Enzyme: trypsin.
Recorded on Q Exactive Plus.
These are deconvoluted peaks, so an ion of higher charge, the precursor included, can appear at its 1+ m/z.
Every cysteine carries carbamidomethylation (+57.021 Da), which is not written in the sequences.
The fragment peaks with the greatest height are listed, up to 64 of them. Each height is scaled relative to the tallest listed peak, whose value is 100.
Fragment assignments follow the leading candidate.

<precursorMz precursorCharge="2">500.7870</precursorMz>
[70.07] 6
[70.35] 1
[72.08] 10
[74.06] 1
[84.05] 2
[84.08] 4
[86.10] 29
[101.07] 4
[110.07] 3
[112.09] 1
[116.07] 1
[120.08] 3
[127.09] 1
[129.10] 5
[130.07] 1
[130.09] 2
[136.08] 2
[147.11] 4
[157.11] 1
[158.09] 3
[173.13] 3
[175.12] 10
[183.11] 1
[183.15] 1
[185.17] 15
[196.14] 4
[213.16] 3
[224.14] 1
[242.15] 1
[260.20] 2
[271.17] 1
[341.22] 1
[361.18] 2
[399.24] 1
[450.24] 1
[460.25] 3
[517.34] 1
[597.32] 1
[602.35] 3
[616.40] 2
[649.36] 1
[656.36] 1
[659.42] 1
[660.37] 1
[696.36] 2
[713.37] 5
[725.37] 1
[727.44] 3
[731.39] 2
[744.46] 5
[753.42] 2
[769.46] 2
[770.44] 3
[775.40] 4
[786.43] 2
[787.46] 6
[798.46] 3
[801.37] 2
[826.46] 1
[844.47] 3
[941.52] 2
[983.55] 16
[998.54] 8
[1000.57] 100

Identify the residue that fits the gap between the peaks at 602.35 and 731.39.
The residue mass of glutamate (E) is 129.04, which matches the gap of 129.04.

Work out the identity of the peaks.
{"1000.57": "precursor", "86.10": "imm L/I", "175.12": "y1", "713.37": "b6", "844.47": "y7", "798.46": "a7", "158.09": "y1-NH3", "602.35": "y5", "84.05": "imm E-H2O", "731.39": "y6", "157.11": "y1-H2O", "399.24": "b3", "826.46": "b7", "656.36": "b5", "112.09": "imm R-NH3"}

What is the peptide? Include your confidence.
- RLEAWGIR, secure

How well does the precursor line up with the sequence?
From the calculated m/z, 500.7880, an error of -1.9 ppm follows.

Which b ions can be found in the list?
b3, b5, b6 and b7.